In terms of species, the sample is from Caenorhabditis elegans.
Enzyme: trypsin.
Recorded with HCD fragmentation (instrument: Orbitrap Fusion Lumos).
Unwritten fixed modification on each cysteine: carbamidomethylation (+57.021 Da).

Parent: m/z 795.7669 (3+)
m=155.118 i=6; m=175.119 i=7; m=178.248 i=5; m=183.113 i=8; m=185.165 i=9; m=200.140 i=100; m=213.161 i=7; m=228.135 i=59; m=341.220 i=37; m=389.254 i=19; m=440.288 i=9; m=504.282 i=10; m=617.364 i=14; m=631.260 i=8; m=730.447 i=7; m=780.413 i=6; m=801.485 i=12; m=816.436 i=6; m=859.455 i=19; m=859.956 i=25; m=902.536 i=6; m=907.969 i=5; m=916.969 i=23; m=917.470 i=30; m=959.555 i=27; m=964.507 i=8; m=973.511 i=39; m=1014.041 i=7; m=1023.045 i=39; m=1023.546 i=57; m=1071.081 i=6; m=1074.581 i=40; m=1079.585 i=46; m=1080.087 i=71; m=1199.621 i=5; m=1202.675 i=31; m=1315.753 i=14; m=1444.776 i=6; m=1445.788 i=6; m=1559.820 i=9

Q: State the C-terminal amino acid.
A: Arginine (R).

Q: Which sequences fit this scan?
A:
- NIIVIDSADELKDGTAIIDTIR	99%

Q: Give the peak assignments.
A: 175.119 (y1), 185.165 (internal-IV-CO), 200.140 (a2), 213.161 (internal-IV), 228.135 (b2), 341.220 (b3), 389.254 (y3), 440.288 (b4), 504.282 (y4), 617.364 (y5), 730.447 (y6), 780.413 (y14++), 801.485 (y7), 859.455 (y16++), 859.956 (y16++ 13C), 902.536 (y8), 907.969 (y17-H2O++), 916.969 (y17++), 917.470 (y17++ 13C), 959.555 (y9), 964.507 (y18-H2O++), 973.511 (y18++), 1014.041 (y19-H2O++), 1023.045 (y19++), 1023.546 (y19++ 13C), 1071.081 (y20-NH3++), 1074.581 (y10), 1079.585 (y20++), 1080.087 (y20++ 13C), 1202.675 (y11), 1315.753 (y12), 1559.820 (y14)

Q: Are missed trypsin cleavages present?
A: 1; cleavage was missed after K12.

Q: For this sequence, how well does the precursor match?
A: Since the calculated m/z is 795.7672, the error works out to -0.4 ppm.

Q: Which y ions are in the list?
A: y1, y3, y4, y5, y6, y7, y8, y9, y10, y11, y12, y14, y16, y17, y18, y19 and y20.

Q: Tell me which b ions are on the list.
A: b2, b3 and b4.